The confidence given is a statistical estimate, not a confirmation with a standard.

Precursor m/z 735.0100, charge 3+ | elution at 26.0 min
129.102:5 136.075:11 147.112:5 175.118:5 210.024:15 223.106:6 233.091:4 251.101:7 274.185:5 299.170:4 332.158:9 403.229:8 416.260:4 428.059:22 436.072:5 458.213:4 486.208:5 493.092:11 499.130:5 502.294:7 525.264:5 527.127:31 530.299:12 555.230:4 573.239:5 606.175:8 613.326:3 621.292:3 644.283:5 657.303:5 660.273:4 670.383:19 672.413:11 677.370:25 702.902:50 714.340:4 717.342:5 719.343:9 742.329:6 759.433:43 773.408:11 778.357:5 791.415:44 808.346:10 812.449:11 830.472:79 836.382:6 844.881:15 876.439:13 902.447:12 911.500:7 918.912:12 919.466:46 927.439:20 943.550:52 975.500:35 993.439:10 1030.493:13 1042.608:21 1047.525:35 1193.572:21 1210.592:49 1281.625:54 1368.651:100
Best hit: YSVFGSGHSAYQQNFNAVAR (0.99)
Mods: none | Molecular formula: C98H139N29O30 | Precursor error: -7.3 ppm | Backbone bonds with an ion: 12 of 19 | Protein: tRNA 4-demethylwyosine synthase (AdoMet-dependent) (PPAR00522_LOCUS16277, A0A7S0V940) | Precursor neutral mass: 2202.008 Da | Order taken from the database: Y1-S2, F4-H8, A17-A19
Peak labels:
m/z 1368.651: y12
m/z 1281.625: y11
m/z 1210.592: y10
m/z 919.466: y8
m/z 791.415: y7
m/z 1047.525: y9
m/z 677.370: y6
m/z 1193.572: y10-NH3
m/z 927.439: y17(2+)
m/z 1030.493: y9-NH3
m/z 902.447: y8-NH3
m/z 918.912: y17-NH3(2+)
m/z 530.299: y5
m/z 136.075: imm. Y
m/z 993.439: b10
m/z 332.158: b3-H2O
m/z 251.101: b2
m/z 223.106: a2
m/z 175.118: y1
m/z 416.260: y4
m/z 233.091: b2-H2O

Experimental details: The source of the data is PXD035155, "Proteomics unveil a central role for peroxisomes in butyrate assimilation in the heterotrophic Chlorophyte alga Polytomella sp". Organism(s): Polytomella sp. SAG 198.80. Sample details: strain: SAG 198.80; material: cells; medium: HAP medium with acetate (1 gC/L); time: exponential growth phase. Proteolytic enzyme: trypsin. Instrument: Q Exactive HF.